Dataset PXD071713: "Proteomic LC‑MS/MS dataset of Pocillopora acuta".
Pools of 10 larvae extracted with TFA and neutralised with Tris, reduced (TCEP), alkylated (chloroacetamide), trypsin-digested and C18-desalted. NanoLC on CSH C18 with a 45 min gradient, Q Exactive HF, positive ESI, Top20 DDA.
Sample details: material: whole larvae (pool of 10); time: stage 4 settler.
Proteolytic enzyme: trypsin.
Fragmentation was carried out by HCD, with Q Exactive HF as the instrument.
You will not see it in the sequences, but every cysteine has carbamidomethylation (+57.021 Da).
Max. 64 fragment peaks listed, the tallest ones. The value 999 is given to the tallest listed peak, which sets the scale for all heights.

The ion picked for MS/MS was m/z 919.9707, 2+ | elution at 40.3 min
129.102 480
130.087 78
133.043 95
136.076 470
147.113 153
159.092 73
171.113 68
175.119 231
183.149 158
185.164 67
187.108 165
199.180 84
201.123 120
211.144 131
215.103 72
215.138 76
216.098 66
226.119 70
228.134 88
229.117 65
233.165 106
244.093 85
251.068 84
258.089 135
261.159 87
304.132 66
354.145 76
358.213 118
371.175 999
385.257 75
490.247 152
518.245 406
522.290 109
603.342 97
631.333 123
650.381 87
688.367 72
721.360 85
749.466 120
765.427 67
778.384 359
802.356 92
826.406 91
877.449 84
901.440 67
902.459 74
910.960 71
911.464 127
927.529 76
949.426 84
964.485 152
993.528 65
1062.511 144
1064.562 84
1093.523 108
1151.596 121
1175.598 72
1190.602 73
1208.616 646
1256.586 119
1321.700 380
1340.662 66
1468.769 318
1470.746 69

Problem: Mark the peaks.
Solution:
| m/z | ion |
|---|---|
| 147.113 | y1 |
| 522.290 | y4 |
| 650.381 | y5 |
| 993.528 | y8 |
| 1064.562 | y9 |
| 1151.596 | y10 |
| 1208.616 | y11 |
| 1321.700 | y12 |
| 1468.769 | y13 |
| 258.089 | b2 |
| 371.175 | b3 |
| 518.245 | b4 |
| 631.333 | b5 |
| 129.102 | y1-H2O |
| 130.087 | y1-NH3 |
| 1190.602 | y11-H2O |
| 133.043 | a1 |
| 490.247 | a4 |
| 910.960 | prec-H2O 2+ |
| 911.464 | prec-NH3 2+ |
| 171.113 | internal IG |
| 183.149 | internal PI-CO |
| 187.108 | internal DV-CO |
| 211.144 | internal PI |
| 215.103 | internal DV |
| 216.098 | internal GSA |
| 233.165 | internal IF-CO |
| 261.159 | internal IF |
| 358.213 | internal PIF |

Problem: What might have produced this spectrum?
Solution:
1) CPIFIGSAEDVKDFLK [near certain, 99%]

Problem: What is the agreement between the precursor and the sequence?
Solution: That is an error of -0.9 ppm, since the calculated m/z is 919.9715.

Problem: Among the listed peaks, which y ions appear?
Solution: y1, y4, y5, y8, y9, y10, y11, y12 and y13.

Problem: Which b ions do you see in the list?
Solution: b2, b3, b4 and b5.

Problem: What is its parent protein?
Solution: fructose-bisphosphatase (pdam_00021399, A0A3M6TMV9, Pocillopora damicornis), residues 227 to 242; number of other genes with the same peptide: 1.